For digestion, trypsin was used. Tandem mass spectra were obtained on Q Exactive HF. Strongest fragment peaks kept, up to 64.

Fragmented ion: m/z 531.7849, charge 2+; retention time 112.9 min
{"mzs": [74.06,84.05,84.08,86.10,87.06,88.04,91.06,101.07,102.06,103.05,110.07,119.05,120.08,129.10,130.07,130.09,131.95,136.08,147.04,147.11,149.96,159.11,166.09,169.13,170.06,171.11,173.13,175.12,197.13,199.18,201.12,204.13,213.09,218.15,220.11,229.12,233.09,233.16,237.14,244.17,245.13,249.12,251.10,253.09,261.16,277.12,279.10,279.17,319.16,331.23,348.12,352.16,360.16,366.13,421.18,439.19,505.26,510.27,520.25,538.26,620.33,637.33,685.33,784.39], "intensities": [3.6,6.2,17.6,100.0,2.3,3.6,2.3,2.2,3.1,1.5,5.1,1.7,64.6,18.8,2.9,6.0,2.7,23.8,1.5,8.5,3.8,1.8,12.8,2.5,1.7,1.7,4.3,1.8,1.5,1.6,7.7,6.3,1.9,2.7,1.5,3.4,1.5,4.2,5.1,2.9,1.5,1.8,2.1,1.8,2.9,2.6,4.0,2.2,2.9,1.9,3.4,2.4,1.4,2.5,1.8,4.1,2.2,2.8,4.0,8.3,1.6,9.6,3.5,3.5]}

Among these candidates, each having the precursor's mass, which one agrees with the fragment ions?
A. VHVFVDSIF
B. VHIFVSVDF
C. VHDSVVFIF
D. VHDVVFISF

Option C. Series b and y, matched ions: 4 for A, 2 for B, 8 for C and 3 for D.

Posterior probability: 99%
Ion assignments: immonium L/I at 86.10, immonium F at 120.08, y1 at 166.09, b6 at 637.33, b5 at 538.26, immonium H at 110.07, b2 at 237.14, b4 at 439.19, b5-H2O at 520.25, immonium D at 88.04, b7 at 784.39, y2-H2O at 261.16, a5 at 510.27, b3 at 352.16, y2 at 279.17, b4-H2O at 421.18, int. HD at 253.09